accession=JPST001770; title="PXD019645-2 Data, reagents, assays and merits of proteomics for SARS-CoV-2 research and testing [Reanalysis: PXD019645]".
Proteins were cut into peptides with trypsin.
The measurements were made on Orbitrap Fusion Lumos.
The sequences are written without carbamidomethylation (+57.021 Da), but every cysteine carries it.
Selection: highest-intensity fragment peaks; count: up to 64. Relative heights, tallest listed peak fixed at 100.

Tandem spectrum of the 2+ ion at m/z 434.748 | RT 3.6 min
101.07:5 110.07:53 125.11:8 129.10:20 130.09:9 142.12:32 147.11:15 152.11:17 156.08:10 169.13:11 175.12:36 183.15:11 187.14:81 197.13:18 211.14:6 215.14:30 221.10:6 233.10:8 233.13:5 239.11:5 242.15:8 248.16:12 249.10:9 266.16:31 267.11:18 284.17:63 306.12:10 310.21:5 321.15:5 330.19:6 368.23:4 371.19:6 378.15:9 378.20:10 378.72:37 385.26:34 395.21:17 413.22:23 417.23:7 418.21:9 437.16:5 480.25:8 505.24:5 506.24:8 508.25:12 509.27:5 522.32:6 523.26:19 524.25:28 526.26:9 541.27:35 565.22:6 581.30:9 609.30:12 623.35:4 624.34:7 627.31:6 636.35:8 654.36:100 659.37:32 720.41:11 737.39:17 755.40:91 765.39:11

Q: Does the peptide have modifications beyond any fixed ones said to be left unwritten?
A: No modifications to list.

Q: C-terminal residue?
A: Lysine (K).

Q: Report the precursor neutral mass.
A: The expression (m/z − 1.00728) × 2 evaluates to 867.481 Da.

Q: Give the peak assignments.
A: y1+ at 147.11, y2+ at 284.17, y3+ at 413.22, y4+ at 541.27, y5+ at 654.36, y6+ at 755.40, y6++ at 378.20, b2+ at 215.14, y1-H2O+ at 129.10, y1-NH3+ at 130.09, y2-H2O+ at 266.16, y4-H2O+ at 523.26, y4-NH3+ at 524.25, y5-H2O+ at 636.35, y6-H2O+ at 737.39, b2-H2O+ at 197.13, b3-H2O+ at 310.21, a2+ at 187.14, internal EH-CO at 239.11, internal LQ at 242.15, internal EH-H2O at 249.10, internal EH at 267.11, internal LQE at 371.19, internal LQEH at 508.25, Q immonium at 101.07, H immonium at 110.07

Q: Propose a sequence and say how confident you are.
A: LTLQEHK, probability 0.99

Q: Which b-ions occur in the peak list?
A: b2.